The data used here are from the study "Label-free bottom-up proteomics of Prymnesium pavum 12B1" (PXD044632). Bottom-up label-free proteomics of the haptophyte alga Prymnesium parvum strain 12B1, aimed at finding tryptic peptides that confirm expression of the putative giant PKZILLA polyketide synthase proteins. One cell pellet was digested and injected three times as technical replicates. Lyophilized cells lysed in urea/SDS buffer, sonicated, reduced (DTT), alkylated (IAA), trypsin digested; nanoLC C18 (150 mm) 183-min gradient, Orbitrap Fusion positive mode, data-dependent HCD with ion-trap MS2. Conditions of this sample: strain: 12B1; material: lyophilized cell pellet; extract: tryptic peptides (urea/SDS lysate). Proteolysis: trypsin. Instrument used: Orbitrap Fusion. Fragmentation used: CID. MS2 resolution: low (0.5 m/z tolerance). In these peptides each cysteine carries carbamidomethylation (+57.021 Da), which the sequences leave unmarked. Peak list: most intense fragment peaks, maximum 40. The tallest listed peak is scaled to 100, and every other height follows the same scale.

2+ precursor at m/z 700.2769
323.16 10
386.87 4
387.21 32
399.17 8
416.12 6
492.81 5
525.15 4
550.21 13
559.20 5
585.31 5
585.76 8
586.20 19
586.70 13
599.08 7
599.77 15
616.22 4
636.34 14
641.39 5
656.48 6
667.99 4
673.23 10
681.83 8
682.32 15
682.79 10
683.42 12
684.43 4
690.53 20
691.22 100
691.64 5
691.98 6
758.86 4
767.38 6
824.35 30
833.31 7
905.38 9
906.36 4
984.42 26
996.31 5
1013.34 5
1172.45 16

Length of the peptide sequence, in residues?
12 residues long.

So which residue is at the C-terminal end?
R, arginine.

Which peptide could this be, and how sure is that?
  QVGMCGGCYPDR [firm]

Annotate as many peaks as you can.
387.21 [y3 +PDR], 550.21 [y4 +Y], 767.38 [y6 +GC], 824.35 [y7 +G], 984.42 [y8 +C], 492.81 [y8^2+], 1172.45 [y10 +GM], 586.70 [y10^2+], 636.34 [y11^2+ +V], 416.12 [b4], 1013.34 [b9], 399.17 [b4-NH3], 559.20 [b5-NH3], 616.22 [b6-NH3], 673.23 [b7-NH3], 833.31 [b8-NH3], 996.31 [b9-NH3], 691.22 [prec-H2O^2+]

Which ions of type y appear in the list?
y3, y4, y6, y7, y8, y10 and y11.

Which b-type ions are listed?
b4 and b9.